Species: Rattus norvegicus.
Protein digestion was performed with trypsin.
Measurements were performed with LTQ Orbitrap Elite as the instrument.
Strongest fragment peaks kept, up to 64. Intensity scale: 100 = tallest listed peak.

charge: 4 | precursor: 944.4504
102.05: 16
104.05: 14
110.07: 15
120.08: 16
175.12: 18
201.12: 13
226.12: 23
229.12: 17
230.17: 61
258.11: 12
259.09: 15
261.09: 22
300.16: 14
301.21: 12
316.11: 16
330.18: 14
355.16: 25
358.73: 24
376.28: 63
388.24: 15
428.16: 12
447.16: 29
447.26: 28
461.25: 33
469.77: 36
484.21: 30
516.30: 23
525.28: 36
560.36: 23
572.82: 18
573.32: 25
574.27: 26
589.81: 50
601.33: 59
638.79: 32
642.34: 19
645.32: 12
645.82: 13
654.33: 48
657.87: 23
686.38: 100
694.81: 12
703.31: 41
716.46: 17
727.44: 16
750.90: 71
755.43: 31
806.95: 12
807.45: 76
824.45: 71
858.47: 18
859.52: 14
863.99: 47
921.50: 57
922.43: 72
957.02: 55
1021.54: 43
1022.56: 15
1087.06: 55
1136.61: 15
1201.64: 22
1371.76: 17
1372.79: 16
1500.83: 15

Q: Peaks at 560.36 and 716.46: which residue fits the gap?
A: Gap 156.10: arginine (R), residue mass 156.10.

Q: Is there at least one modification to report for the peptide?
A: Yes, it bears a TMT 6/10/11-plex tag on the N-terminus, phosphorylation on S5, phosphorylation on S7 and a TMT 6/10/11-plex tag on K30.

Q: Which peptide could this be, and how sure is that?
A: [TMT6plex]-ASQGS[Phospho]LS[Phospho]PQEEVMEADLLEGLGANQDRPSK[TMT6plex] (secure)

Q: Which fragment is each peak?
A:
686.38 → y11^2+
807.45 → y13^2+
922.43 → b7-98
750.90 → y12^2+
376.28 → y1
230.17 → whole tag
601.33 → y9^2+
921.50 → y15^2+
1087.06 → y18^2+
957.02 → y16^2+
863.99 → y14^2+
1021.54 → y17^2+
755.43 → b6-98
484.21 → internal-PQEE
447.16 → internal-MEAD
573.32 → b4
355.16 → internal-PQE
358.73 → y4^2+
560.36 → y3
226.12 → internal-PQ
657.87 → y10^2+
516.30 → b3
261.09 → internal-ME
1201.64 → y9
642.34 → b5-98
572.82 → y8^2+
229.12 → internal-EV
716.46 → y4
1371.76 → y11
316.11 → internal-EAD
102.05 → Imm-E
388.24 → b2
259.09 → internal-EE
104.05 → Imm-M
300.16 → internal-ADL
201.12 → internal-EV-28
301.21 → b1
258.11 → internal-QE

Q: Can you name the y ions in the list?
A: y1, y3, y4, y8, y9, y10, y11, y12, y13, y14, y15, y16, y17 and y18.

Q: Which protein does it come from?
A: TP53-binding protein 1 (Tp53bp1, F1M842), residues 1112 to 1141; number of other genes with the same peptide: 1.

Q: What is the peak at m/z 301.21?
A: Ion b1 is the peak at m/z 301.21: the first residue (A), charge 1+.